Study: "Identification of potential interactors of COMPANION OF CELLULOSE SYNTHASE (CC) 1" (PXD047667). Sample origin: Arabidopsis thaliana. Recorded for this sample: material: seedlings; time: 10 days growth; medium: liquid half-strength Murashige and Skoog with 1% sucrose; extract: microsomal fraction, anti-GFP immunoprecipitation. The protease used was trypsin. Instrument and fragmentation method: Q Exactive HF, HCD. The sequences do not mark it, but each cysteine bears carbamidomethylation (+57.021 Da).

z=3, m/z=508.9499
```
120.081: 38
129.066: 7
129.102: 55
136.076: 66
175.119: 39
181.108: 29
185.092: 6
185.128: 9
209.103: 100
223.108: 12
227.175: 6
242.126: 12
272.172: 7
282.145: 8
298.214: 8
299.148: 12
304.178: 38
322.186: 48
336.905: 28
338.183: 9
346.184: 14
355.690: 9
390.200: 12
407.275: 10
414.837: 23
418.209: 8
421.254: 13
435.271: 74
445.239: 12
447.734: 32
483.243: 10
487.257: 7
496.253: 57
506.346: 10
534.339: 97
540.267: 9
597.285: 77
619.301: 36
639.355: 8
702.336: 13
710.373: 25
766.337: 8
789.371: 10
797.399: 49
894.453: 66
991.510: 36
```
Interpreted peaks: 175.119 = y(1); 181.108 = a(2); 185.092 = PS internal; 185.128 = AL internal; 209.103 = b(2); 227.175 = LI internal; 242.126 = y(4) 2+; 282.145 = PPS internal; 298.214 = ALI internal; 299.148 = y(6) 2+; 304.178 = b(3)-H2O; 322.186 = b(3); 346.184 = y(3); 355.690 = y(7) 2+; 390.200 = y(8)-H2O 2+; 407.275 = a(4); 435.271 = b(4); 447.734 = y(9) 2+; 483.243 = y(4); 487.257 = y(10)-H2O 2+; 496.253 = y(10) 2+; 506.346 = a(5); 534.339 = b(5); 540.267 = y(5); 597.285 = y(6); 710.373 = y(7); 797.399 = y(8); 894.453 = y(9); 991.510 = y(10)
Top candidate: HALIVPPSLGGHGNR [0.99]
Modified residues: none | Elemental formula: C67H109N23O18 | Bond coverage: 12 of 14